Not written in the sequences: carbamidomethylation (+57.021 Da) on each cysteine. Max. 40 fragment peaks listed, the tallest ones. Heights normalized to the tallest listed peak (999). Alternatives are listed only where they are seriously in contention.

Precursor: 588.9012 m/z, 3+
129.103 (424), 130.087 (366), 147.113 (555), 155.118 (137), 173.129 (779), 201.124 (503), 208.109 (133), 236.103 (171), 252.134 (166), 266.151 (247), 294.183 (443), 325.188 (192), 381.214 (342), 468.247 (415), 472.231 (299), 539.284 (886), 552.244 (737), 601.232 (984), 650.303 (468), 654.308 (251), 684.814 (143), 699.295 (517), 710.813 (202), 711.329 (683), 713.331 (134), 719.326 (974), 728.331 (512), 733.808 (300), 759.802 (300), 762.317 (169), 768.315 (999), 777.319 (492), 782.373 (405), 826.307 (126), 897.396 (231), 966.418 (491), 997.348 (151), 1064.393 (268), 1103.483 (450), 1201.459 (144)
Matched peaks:
m/z 147.113: y1 +K
m/z 294.183: y2 +F
m/z 381.214: y3 +S
m/z 468.247: y4 +S
m/z 539.284: y5 +A
m/z 654.308: y6 +D
m/z 711.329: y7 +G
m/z 782.373: y8 +A
m/z 897.396: y9 +D
m/z 1064.393: y10 +S[Phospho]
m/z 1201.459: y11 +H
m/z 601.232: y11++
m/z 699.295: y13++ +PV
m/z 826.307: y15++ +SS[Phospho]
m/z 201.124: b2 +IS
m/z 129.103: y1-H2O
m/z 130.087: y1-NH3
m/z 966.418: y10-H3PO4
m/z 1103.483: y11-H3PO4
m/z 552.244: y11-H3PO4++
m/z 650.303: y13-H3PO4++
m/z 733.808: y14-H3PO4++
m/z 777.319: y15-H3PO4++
m/z 173.129: a2
Top hit: ISS[Phospho]PVHS[Phospho]DAGDASSFK
Estimated confidence: near certain
Modified residues: phosphorylation on S3 and phosphorylation on S7
Monoisotopic mass: 1763.6805 Da
Error: +0.7 ppm
Bond coverage: 14 of 15
Protein: AO13 ankyrin (unc-44, Q17343)
Position in protein: 5313-5328
Protein's organism: Caenorhabditis elegans

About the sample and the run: The sample material stems from Caenorhabditis elegans. The sample: material: whole animals, neuronal proteins labelled by TurboID; genotype: pan-neuronal pkc-1(A160E) gain of function; pan-neuronal TurboID; time: young adult; extract: streptavidin-enriched proteins, phosphopeptides. Proteins were cut into peptides with trypsin. Data were collected with HCD fragmentation on Q Exactive HF.